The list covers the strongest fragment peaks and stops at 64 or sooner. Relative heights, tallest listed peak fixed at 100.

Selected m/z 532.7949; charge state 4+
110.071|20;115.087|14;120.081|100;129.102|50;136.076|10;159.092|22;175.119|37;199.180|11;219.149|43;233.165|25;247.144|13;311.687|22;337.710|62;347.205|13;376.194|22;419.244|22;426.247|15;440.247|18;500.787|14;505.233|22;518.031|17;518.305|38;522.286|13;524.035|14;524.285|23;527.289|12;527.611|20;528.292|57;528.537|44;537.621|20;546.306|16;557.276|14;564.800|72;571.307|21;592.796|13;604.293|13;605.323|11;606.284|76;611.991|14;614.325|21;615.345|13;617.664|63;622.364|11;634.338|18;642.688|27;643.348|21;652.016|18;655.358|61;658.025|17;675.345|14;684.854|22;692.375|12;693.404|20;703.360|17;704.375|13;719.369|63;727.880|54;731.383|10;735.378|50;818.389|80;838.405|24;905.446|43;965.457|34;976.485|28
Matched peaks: y1 +R at 175.12, y3 +ML at 419.24, y5++ +RV at 337.71, y9++ at 564.80, y13+++ at 528.29, y14+++ +E at 571.31, b4 at 546.31, b6 +QG at 731.38, b8++ +LR at 500.79, b12++ at 727.88, b13+++ +R at 537.62, b15+++ +VM at 614.33, b16+++ +L at 652.02, y10-NH3++ at 634.34, b12-NH3++ at 719.37, a2 at 233.17, a4 at 518.31, prec-NH3++++ at 528.54, imm. F at 120.08
Top candidate: FLREQGLRPQNDRVMLR [firm, 99%]
Modifications: none; Elemental formula: C91H154N32O25S; Precursor mass error: +1.0 ppm; Explained intensity: 39%; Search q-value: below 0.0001; From protein: DUF7088 domain-containing protein (Amuc_0005, B2UL63); Protein positions: 314-330; Organism: Akkermansia muciniphila; Measured neutral mass: 2127.150 Da; Order taken from the database: F1-R3, Q5-G6, L7-R8, P9-D12
Probably mixed in: KTAIAHAWLTEGSGR (3+), giving y4 at 376.19, y5 at 505.23, y6 at 606.28, b6 at 622.36, b7 at 693.40, y8 at 905.45, y9 at 976.49

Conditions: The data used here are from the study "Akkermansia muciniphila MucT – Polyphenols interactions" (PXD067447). Sampled organism(s): Akkermansia muciniphila ATCC BAA-835. Recorded for this sample: strain: MucT (ATCC BAA-835); material: cells; medium: basal medium; treatment: vehicle control; time: 12 h. Proteolysis was carried out with trypsin. Instrument: Orbitrap Exploris 480 (fragmentation by HCD).